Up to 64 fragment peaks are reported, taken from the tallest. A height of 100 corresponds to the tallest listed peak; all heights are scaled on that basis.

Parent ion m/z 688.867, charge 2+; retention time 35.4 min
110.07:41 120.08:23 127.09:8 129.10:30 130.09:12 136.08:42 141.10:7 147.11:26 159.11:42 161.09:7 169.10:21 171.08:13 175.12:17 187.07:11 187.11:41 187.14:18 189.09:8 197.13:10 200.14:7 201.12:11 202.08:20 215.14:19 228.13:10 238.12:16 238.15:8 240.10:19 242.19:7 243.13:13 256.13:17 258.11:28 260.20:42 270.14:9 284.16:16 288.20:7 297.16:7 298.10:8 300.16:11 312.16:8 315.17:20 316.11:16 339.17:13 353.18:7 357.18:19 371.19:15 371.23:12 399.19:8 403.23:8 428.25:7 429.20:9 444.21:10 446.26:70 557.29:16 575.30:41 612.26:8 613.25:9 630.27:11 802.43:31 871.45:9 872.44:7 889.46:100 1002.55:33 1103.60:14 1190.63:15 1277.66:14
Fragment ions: 147.11 y1 +K; 260.20 y2 +L; 446.26 y4 +GE; 889.46 y8; 1002.55 y9 +L; 1103.60 y10 +T; 1190.63 y11 +S; 1277.66 y12 +S; 187.11 b2 +VS; 575.30 b6; 802.43 b8 +NL; 129.10 y1-H2O; 130.09 y1-NH3; 242.19 y2-H2O; 371.23 y3-H2O; 428.25 y4-H2O; 871.45 y8-H2O; 872.44 y8-NH3; 169.10 b2-H2O; 256.13 b3-H2O; 357.18 b4-H2O; 557.29 b6-H2O; 159.11 a2; 161.09 internal ST-CO; 171.08 internal ST-H2O; 187.07 internal EG; 187.14 internal TL-CO; 189.09 internal ST; 197.13 internal TL-H2O; 200.14 internal NL-CO; 201.12 internal LS; 202.08 internal SN; 215.14 internal TL; 228.13 internal NL; 243.13 internal LE; 297.16 internal LSN-H2O; 298.10 internal EGE-H2O; 300.16 internal LEG; 315.17 internal LSN; 316.11 internal EGE; 429.20 internal LEGE; 444.21 internal SNLE
First choice: VSSTLSNLEGELK, 0.99
Mods: none | Calculated mass: 1375.7195 Da | Explained intensity: 72% | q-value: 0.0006 | Measured neutral mass: 1375.719 Da | Residues whose order the peaks leave open: N7-L8, G10-E11

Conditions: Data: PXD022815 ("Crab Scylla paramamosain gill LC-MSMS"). The sample under study is from Scylla paramamosain. Digestion was done with trypsin. MS2 spectra: HCD, acquired on Orbitrap Fusion Lumos.